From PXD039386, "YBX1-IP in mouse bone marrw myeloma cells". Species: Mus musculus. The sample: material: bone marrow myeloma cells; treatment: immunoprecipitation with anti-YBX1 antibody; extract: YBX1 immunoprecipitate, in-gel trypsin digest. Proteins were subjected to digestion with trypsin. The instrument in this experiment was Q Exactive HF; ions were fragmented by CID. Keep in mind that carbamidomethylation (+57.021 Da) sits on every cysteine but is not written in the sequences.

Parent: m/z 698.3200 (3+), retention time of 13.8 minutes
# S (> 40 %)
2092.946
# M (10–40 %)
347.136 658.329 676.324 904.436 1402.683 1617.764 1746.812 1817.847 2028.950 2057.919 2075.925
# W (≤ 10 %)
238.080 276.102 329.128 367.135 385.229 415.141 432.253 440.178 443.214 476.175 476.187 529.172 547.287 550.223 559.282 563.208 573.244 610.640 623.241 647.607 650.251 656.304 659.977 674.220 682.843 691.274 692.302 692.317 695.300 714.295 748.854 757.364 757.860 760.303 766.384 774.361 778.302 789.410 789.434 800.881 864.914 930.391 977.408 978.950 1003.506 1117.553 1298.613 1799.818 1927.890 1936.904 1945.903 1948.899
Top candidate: M[Oxidation]QAESQSPTNVDLEDKER (secure, 99%)
PTMs: oxidation on M1
Chemical formula: C83H137N25O36S
Precursor error: +0.1 ppm
Taxon: Mus musculus
Measured neutral mass: 2091.938 Da
Explained peaks:
| m/z | ion |
|---|---|
| 276.102 | b2 |
| 329.128 | b3-H2O |
| 347.136 | b3 |
| 432.253 | y3 |
| 476.175 | b4 |
| 547.287 | y4 |
| 559.282 | y9++ |
| 563.208 | b5 |
| 658.329 | y11++ |
| 676.324 | y5 |
| 691.274 | b6 |
| 692.317 | p-H2O+++ |
| 757.364 | y13-NH3++ |
| 757.860 | y13-NH3++ iso1 |
| 760.303 | b7-H2O |
| 778.302 | b7 |
| 789.410 | y6 |
| 800.881 | y14-NH3++ |
| 864.914 | y15-H2O++ |
| 904.436 | y7 |
| 1003.506 | y8 |
| 1117.553 | y9 |
| 1298.613 | y11-NH3 |
| 1402.683 | y12 |
| 1617.764 | y14 |
| 1746.812 | y15 |
| 1799.818 | y16-H2O |
| 1817.847 | y16 |
| 1927.890 | y17-H2O |
| 1945.903 | y17 |
| 2092.946 | p |